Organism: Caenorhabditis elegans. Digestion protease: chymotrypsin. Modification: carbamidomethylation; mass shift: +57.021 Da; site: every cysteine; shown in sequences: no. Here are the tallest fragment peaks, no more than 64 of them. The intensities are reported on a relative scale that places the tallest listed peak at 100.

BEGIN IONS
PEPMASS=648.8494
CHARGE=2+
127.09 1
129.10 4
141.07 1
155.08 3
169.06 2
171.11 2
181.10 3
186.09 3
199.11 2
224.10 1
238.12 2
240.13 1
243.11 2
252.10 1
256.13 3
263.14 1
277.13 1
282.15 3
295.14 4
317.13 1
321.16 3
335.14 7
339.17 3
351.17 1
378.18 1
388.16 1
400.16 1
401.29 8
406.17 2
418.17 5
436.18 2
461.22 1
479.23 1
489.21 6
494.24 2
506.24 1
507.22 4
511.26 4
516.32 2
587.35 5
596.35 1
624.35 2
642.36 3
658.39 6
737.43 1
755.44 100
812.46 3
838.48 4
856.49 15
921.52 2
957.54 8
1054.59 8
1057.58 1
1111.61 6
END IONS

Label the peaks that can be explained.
{"401.29": "y3 +RIL", "516.32": "y4 +D", "587.35": "y5 +A", "658.39": "y6 +A", "755.44": "y7 +P", "856.49": "y8 +T", "957.54": "y9 +T", "1054.59": "y10 +P", "1111.61": "y11 +G", "186.09": "b2 +AN", "243.11": "b3 +G", "737.43": "y7-H2O", "838.48": "y8-H2O", "169.06": "b2-NH3", "127.09": "GP-CO internal", "155.08": "GP internal", "171.11": "PT-CO internal", "181.10": "PT-H2O internal", "199.11": "PT internal", "238.12": "GPT-H2O internal", "240.13": "PAA internal", "256.13": "GPT internal", "511.26": "PAADR internal", "624.35": "PAADRI internal"}

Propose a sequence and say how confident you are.
ANGPTTPAADRIL
P(correct): 0.99

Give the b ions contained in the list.
b2 and b3.